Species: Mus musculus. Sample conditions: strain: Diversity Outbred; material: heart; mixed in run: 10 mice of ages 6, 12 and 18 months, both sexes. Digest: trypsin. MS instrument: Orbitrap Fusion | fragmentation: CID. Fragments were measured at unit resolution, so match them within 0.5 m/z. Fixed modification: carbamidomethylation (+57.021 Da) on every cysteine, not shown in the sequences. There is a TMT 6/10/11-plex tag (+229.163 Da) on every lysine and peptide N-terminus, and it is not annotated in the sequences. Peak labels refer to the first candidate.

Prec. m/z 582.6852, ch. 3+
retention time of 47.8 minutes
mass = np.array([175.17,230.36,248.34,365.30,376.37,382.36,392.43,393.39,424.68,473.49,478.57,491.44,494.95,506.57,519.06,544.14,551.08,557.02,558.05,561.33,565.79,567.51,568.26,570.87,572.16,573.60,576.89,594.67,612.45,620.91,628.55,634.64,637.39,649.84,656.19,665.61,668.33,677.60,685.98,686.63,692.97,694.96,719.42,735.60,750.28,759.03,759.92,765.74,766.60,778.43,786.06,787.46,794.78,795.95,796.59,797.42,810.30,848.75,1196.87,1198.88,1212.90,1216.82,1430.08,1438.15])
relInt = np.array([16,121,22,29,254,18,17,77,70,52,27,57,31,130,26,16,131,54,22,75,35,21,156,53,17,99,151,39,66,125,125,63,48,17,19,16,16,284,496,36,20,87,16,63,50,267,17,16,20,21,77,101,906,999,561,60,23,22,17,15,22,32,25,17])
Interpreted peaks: 376.37 is y1; 491.44 is y2; 848.75 is y3; 557.02 is y5^2; 620.91 is y6^2; 393.39 is b1; 634.64 is b3; 735.60 is b4; 628.55 is b6^2; 685.98 is b7^2; 473.49 is y2-H2O; 365.30 is a1; 478.57 is a2; 506.57 is y4^2 or b2; 576.89 is precursor-H2O^3
ID: YLQTYKDK - 99%
Molecular formula: C73[13C]12H135N14[15N]3O21 | Share of listed intensity explained: 26% | Bonds covered: 7 of 7 | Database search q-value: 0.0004 | Protein match: Sarcalumenin (Srl, Q7TQ48) | Position in protein: 349-356 | Protein's organism: Mus musculus | Neutral mass: 1745.034 Da | Order not shown by the fragments: none